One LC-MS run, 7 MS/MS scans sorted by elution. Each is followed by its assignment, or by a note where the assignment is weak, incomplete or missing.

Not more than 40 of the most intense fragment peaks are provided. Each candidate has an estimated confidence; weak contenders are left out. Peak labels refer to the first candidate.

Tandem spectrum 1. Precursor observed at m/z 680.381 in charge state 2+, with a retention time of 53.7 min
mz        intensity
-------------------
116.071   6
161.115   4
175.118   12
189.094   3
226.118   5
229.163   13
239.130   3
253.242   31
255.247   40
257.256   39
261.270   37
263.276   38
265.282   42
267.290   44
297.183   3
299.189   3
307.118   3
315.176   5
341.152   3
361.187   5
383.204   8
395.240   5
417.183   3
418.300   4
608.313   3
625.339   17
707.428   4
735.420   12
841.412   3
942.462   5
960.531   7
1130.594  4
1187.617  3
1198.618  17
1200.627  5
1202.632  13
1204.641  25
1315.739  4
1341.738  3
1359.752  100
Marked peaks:
ion	m/z
y1 +R	175.118
y5	625.339
y7 +SE	841.412
y8 +T	942.462
b1 +(+304.21)-L	418.300
b4 +TSE	735.420
b6 +PQ	960.531
y3-NH3	383.204
y5-NH3	608.313
a4	707.428
parent	1359.752
Suggested sequence: (+304.21)-LTSEPQPQR
Posterior probability: 0.90
PTMs: a TMTpro tag on the N-terminus
Measured neutral mass: 1358.747 Da

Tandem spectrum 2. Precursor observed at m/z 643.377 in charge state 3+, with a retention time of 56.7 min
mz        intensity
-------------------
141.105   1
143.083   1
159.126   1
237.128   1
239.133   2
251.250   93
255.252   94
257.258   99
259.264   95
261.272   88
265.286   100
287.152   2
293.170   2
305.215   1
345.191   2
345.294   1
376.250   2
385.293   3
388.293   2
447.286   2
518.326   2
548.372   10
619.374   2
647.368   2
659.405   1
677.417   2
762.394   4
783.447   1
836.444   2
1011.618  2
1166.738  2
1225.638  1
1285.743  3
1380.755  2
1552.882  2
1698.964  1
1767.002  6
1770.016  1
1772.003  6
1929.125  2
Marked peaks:
ion	m/z
y2 +PK(+304.21)	548.372
y3 +E	677.417
y5 +GK(+304.21)	1166.738
y9	1552.882
b1 +(+304.21)-A	376.250
b2 +A	447.286
b3 +A	518.326
b4 +E	647.368
b5 +D	762.394
b8 +GK(+304.21)E	1380.755
y3-H2O	659.405
a4	619.374
cleaved tag	305.215
Suggested sequence: (+304.21)-AAAEDGK(+304.21)EPK(+304.21)
Posterior probability: 0.90
PTMs: a TMTpro tag on the N-terminus, a TMTpro tag on K7 and a TMTpro tag on K10
Measured neutral mass: 1927.109 Da

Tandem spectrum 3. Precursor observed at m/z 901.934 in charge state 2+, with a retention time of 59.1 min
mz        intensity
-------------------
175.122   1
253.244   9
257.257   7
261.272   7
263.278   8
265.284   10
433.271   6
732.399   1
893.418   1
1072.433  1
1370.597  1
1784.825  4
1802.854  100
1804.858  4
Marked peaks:
ion	m/z
y1 +R	175.122
y13	1370.597
b1 +(+304.21)-Q	433.271
b4 +PMA	732.399
parent-NH3^2+	893.418
parent	1802.854
Suggested sequence: (+304.21)-QPMAPNPC(+57.02)EANGGR
Posterior probability: 0.60
Measured neutral mass: 1801.853 Da

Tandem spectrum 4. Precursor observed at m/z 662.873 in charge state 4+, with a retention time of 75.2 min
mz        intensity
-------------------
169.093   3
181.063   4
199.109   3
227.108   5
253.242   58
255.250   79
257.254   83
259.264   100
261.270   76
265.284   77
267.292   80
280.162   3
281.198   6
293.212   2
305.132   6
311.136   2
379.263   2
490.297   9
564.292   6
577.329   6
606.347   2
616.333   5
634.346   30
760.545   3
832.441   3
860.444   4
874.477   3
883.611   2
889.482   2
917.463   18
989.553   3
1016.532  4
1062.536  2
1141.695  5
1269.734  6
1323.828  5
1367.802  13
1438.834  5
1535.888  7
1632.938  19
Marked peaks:
ion	m/z
y2 +K(+304.21)K(+304.21)	883.611
y4 +EE	1141.695
y6 +PE	1367.802
y7 +A	1438.834
y8 +P	1535.888
y9 +P	1632.938
b2 +(+304.21)-GQ	490.297
b3 +S	577.329
b4 +G	634.346
b6 +PE	860.444
b7 +G	917.463
b8 +V	1016.532
b4-H2O	616.333
a4	606.347
a6	832.441
Suggested sequence: (+304.21)-GQSGPEGVPPAPEEEK(+304.21)K(+304.21)
Posterior probability: 0.99
PTMs: a TMTpro tag on the N-terminus, a TMTpro tag on K16 and a TMTpro tag on K17
Measured neutral mass: 2647.463 Da

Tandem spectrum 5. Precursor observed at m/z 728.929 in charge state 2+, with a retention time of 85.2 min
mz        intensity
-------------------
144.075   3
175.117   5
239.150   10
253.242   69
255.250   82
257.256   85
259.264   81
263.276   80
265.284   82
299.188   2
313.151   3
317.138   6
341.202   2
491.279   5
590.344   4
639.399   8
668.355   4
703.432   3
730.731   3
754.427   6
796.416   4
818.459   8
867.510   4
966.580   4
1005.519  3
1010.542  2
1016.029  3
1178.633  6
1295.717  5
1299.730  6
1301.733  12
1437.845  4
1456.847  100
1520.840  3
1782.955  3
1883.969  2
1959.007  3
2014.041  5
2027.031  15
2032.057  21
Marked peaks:
ion	m/z
y3 +STK(+304.21)	639.399
y4 +D	754.427
y5 +L	867.510
y6 +V	966.580
b2 +(+304.21)-AD	491.279
b3 +V	590.344
b4 +L	703.432
b5 +D	818.459
parent	1456.847
Suggested sequence: (+304.21)-ADVLDSTK(+304.21)
Posterior probability: 0.90
PTMs: a TMTpro tag on the N-terminus and a TMTpro tag on K8
Measured neutral mass: 1455.843 Da

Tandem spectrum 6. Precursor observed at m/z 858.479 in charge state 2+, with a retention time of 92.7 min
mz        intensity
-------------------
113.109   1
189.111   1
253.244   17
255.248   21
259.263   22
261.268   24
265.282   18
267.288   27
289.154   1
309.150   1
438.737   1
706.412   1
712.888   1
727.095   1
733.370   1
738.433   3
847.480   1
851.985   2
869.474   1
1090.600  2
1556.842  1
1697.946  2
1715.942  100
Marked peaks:
ion	m/z
y4	738.433
y5 +M	869.474
b5	847.480
parent	1715.942
Suggested sequence: (+304.21)-VSQDLMGTEK(+304.21)
Posterior probability: 0.60
Measured neutral mass: 1714.943 Da

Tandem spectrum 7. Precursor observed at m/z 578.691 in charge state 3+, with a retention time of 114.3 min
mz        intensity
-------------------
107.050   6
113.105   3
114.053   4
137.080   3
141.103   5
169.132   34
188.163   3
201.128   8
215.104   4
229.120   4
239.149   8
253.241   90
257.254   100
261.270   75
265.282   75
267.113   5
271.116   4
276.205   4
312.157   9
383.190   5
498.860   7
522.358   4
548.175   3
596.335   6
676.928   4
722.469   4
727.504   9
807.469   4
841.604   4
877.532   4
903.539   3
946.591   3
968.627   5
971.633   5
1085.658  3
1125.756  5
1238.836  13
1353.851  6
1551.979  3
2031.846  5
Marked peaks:
ion	m/z
y3^2+ +LK(+304.21)K(+304.21)	498.860
y4 +E	1125.756
y5 +L	1238.836
y6 +D	1353.851
b1 +(+42.01)-A	114.053
Suggested sequence: (+42.01)-AAPVDLELK(+304.21)K(+304.21)
Posterior probability: 0.90
PTMs: acetylation on the N-terminus, a TMTpro tag on K9 and a TMTpro tag on K10
Measured neutral mass: 1733.051 Da

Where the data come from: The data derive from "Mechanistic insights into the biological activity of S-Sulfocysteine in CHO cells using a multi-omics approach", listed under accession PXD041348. The biological material was derived from Cricetulus griseus. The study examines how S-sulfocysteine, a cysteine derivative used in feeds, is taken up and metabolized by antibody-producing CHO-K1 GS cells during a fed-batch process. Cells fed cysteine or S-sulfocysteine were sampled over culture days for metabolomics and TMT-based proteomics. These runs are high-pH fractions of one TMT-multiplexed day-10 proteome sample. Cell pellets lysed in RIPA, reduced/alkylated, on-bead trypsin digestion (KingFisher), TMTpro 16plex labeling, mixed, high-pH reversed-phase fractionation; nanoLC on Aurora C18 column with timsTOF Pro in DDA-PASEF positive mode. The sample: run type: fraction series; strain: CHO-K1 GS; material: cells; extract: tryptic peptides, high pH reversed-phase fraction; fraction: fraction 2. Proteolysis was carried out with trypsin. The peptides were measured on timsTOF Pro.